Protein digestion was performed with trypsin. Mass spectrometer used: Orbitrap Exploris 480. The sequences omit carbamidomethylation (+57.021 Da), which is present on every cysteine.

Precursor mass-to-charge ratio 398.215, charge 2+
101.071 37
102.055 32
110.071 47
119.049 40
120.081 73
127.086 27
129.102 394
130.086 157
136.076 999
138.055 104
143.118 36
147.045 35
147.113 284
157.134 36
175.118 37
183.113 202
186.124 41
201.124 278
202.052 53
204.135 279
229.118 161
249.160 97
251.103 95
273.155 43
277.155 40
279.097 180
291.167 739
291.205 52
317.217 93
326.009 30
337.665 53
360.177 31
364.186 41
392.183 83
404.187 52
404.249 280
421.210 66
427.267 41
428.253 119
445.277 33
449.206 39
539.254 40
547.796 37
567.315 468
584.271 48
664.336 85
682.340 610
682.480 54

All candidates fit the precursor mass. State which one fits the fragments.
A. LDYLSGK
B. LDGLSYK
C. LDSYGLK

A, that is, LDYLSGK. Ion matches (b and y): 8 for A, 4 for B and 5 for C.

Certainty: 99%
Ions assigned:
mz,ion
136.076,imm Y
291.167,y3
682.340,y6
567.315,y5
129.102,y1-18
147.113,y1
404.249,y4
204.135,y2
201.124,a2
279.097,int(DY)
229.118,b2
130.086,y1-17
249.160,int(YL-28)
251.103,int(DY-28)
664.336,y6-18
392.183,b3
421.210,int(YLSG)
273.155,y3-18
364.186,a3
186.124,y2-18
277.155,int(YL)